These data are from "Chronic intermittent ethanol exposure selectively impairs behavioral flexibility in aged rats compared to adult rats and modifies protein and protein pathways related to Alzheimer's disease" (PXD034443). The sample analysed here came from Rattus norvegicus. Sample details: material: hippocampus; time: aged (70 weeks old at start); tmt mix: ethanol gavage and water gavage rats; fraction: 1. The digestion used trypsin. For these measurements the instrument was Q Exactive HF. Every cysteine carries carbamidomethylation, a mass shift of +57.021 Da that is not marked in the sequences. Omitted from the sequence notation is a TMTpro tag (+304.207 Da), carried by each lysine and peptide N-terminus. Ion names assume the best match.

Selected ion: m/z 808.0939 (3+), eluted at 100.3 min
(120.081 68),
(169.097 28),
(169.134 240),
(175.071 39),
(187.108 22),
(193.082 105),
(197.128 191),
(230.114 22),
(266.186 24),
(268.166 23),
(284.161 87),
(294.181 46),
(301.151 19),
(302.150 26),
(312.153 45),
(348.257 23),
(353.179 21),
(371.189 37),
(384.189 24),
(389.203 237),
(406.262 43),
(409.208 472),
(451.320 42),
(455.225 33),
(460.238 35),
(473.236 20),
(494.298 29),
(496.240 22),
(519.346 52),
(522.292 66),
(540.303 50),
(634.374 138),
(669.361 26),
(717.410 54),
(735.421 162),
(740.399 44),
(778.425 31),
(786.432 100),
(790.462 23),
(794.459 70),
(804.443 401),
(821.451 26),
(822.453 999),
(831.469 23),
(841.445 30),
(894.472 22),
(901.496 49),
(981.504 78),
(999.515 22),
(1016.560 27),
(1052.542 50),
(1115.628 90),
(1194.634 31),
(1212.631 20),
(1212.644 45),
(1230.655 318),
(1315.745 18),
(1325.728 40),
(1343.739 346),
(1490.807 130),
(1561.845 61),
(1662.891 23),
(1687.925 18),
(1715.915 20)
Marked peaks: imm(F) = 120.08, int(AP) = 169.10, int(PV-CO) = 169.13, y2-H2O = 175.07, int(VS) = 187.11, y2 = 193.08, int(PV) = 197.13, int(ASA) = 230.11, int(APV) = 268.17, int(PVS) = 284.16, int(PPV) = 294.18, int(ASAA) = 301.15, y4-H2O = 371.19, y4 = 389.20, b1 = 406.26, int(PPVD) = 409.21, y5 = 460.24, b2 = 519.35, int(PPVDI) = 522.29, b3 = 634.37, int(PPVDIF) = 669.36, b4-H2O = 717.41, b4 = 735.42, a5 = 794.46, b5-H2O = 804.44, b5 = 822.45, b6-H2O = 901.50, b7 = 1016.56, b8 = 1115.63, b9-H2O = 1212.64, b9 = 1230.66, a10 = 1315.75, b10-H2O = 1325.73, b10 = 1343.74, b11 = 1490.81, b12 = 1561.85, b13 = 1662.89, b14-H2O = 1715.92
Ranked matches: {"TIDTSPPVDIFATASAAAPVSS": 0.99}
Chemical formula: C101[13C]7H173N23[15N]2O37
Calculated monoisotopic mass: 2421.2600 Da
Share of listed intensity explained: 85%
Backbone bonds with an ion: 15 of 21
Protein match: Clathrin coat assembly protein AP180 (Snap91, Q05140)
Observed mass: 2421.260 Da
Specificity: one end was not made by the enzyme
Residues whose order the peaks leave open: A14-A17, P19-V20